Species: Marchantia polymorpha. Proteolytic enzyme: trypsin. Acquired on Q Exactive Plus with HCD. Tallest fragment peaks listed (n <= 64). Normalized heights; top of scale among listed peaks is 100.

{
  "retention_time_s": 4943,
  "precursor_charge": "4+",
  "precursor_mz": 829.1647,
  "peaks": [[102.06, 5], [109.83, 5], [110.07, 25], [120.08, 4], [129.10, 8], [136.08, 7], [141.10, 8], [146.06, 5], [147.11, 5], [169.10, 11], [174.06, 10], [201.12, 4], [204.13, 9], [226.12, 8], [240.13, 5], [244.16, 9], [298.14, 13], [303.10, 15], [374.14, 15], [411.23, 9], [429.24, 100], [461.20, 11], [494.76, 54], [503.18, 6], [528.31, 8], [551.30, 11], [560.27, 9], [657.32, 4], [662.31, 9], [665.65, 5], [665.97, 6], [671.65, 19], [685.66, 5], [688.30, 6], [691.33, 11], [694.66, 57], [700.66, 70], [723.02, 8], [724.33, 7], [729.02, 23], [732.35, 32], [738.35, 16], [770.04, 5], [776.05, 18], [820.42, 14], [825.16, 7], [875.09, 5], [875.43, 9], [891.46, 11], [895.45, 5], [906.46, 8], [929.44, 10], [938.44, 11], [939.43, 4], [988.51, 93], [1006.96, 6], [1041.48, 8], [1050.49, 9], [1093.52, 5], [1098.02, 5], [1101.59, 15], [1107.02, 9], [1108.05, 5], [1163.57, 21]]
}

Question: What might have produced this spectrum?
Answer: (ac)-MEAEKGPGPEELHVEVTHSILPAEYVPQGK
Estimated probability: 99%
Next best: none close

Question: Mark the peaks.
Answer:
ion	m/z
immonium E	102.06
immonium H	110.07
y1-H2O	129.10
immonium Y	136.08
int. PA-CO	141.10
a1	146.06
y1	147.11
int. PA	169.10
b1	174.06
int. VT	201.12
y2	204.13
int. PQ	226.12
int. PAE	298.14
b2	303.10
b3	374.14
y4-H2O	411.23
y4	429.24
int. PAEY	461.20
y9++	494.76
b4	503.18
y5	528.31
y10++	551.30
int. PAEYV	560.27
int. PAEYVP	657.32
b18+++	671.65
b6	688.30
b19+++	700.66
b13++	724.33
b20+++	738.35
b21+++	776.05
y7	820.42
b24+++	875.09
b24+++ isotope	875.43
y8	891.46
b17++	938.44
y9	988.51
b18++	1006.96
b19-H2O++	1041.48
b19++	1050.49
b20-H2O++	1098.02
y10	1101.59
b20++	1107.02
b21++	1163.57

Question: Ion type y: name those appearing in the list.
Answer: y1, y2, y4, y5, y7, y8, y9 and y10.

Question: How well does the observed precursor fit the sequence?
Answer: The calculated m/z comes out at 829.1657, for an error of -1.2 ppm.

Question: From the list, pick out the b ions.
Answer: b1, b2, b3, b4, b6, b13, b17, b18, b19, b20, b21 and b24.

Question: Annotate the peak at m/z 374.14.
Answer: m/z 374.14: b3, the first 3 residues (MEA), charge 1+.